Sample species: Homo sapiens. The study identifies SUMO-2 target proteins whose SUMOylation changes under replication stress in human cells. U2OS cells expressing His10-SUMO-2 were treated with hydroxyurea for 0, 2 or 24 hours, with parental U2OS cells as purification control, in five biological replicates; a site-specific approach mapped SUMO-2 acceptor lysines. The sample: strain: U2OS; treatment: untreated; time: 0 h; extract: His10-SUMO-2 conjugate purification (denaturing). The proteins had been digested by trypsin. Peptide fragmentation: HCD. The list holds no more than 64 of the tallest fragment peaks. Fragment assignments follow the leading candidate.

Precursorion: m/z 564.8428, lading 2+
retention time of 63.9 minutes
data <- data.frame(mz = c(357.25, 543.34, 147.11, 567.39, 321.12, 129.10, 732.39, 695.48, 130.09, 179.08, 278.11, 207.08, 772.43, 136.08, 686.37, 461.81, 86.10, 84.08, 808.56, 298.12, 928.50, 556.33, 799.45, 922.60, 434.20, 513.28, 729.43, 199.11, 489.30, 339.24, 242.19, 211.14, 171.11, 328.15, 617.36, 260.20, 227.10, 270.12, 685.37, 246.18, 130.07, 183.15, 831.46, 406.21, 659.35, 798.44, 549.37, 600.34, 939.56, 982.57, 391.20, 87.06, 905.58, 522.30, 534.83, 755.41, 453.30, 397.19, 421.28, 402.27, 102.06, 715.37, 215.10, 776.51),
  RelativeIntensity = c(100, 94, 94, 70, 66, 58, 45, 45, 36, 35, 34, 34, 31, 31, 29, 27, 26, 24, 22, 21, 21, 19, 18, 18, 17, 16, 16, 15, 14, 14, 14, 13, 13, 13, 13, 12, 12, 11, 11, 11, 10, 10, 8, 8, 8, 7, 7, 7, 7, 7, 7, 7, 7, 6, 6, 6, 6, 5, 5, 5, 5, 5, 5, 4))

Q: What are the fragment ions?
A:
147.11	y1+ +K
260.20	y2+ +L
357.25	y3+ +P
567.39	y5+ +PI
695.48	y6+ +K
808.56	y7+ +L
922.60	y8+ +N
461.81	y8++
207.08	b1+ +(+43.01)-Y
321.12	b2+ +N
434.20	b3+ +L
659.35	b5+ +KP
772.43	b6+ +I
982.57	b8+ +PL
129.10	y1-H2O+
130.09	y1-NH3+
242.19	y2-H2O+
339.24	y3-H2O+
905.58	y8-NH3+
453.30	y8-NH3++
755.41	b6-NH3+
179.08	a1+
406.21	a3+
556.33	prec-NH3++
183.15	int(PI-CO)
211.14	int(PI)
421.28	int(PIPL)
84.08	imm. K-NH3
86.10	imm. L/I
87.06	imm. N
136.08	imm. Y

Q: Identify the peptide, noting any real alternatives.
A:
1) (+43.01)-YNLKPIPLK (0.99)

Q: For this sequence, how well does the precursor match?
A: Since the calculated m/z is 564.8424, the error works out to +0.7 ppm.